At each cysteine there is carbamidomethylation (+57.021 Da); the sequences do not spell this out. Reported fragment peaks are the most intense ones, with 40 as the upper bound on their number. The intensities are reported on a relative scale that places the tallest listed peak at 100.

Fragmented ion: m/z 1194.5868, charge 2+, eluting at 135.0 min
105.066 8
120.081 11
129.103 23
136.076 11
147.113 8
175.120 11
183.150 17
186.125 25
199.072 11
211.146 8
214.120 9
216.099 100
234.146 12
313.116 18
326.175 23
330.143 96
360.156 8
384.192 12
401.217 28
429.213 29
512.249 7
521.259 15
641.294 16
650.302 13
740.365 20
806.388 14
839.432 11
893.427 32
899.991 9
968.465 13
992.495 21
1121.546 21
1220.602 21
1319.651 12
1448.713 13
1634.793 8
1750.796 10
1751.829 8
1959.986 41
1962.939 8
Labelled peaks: 147.113: y1 +K; 521.259: y5; 650.302: y6 +E; 806.388: y8 +GV; 893.427: y9 +S; 992.495: y10 +V; 1121.546: y11 +E; 1220.602: y12 +V; 1319.651: y13 +V; 1448.713: y14 +E; 1634.793: y15 +W; 1959.986: y18 +PID; 216.099: b2 +SQ; 330.143: b3 +N; 429.213: b4 +V; 129.103: y1-18; 186.125: y2-18; 199.072: b2-17; 313.116: b3-17; 401.217: a4; 183.150: internal PI-28; 211.146: internal PI; 214.120: internal NV; 326.175: internal PID; 512.249: internal PIDW; 641.294: internal PIDWE; 740.365: internal PIDWEV
Best match: SQNVPIDWEVVEVSGVESETGK, 99%
Modified residues: none
Formula: C103H162N26O39
Precursor mass error: +4.1 ppm
Bonds covered: 14 of 21
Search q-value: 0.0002
Protein: Isocitrate dehydrogenase [NAD] subunit 1, mitochondrial (IDH1, A0A1D8PEM5)
Position in protein: 57-78
Species: Candida albicans

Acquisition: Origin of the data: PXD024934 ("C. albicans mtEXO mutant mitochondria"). The sample derives from Candida albicans. Sample conditions: material: isolated mitochondria; extract: FASP trypsin digest. Proteins were subjected to digestion with trypsin. For these measurements the instrument was LTQ Orbitrap Elite and fragmentation was done by HCD.